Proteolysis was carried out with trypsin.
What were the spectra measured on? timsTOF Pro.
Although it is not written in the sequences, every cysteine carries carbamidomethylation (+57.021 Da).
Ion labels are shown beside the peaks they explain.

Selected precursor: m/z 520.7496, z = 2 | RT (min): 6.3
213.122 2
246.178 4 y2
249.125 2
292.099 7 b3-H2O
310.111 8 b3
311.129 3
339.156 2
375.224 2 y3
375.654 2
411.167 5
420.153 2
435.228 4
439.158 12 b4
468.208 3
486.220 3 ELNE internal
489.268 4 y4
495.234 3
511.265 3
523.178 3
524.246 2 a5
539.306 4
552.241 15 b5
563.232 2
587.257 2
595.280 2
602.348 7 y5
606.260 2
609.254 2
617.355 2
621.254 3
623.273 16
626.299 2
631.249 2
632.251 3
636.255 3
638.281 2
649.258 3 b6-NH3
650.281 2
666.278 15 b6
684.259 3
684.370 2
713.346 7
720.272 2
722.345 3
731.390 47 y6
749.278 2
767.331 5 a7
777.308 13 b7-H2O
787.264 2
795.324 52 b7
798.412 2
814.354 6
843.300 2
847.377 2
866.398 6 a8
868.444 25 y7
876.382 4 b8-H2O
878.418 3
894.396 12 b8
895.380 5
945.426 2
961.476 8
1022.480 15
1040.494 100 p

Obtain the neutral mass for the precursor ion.
1039.485 Da [(m/z − 1.00728) × 2].

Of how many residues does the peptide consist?
9 residues in total.

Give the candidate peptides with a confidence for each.
GDHELNEVK (near certain, 99%)

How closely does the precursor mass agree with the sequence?
Calculated m/z 520.7540 implies an error of -8.4 ppm.

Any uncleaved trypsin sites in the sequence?
No.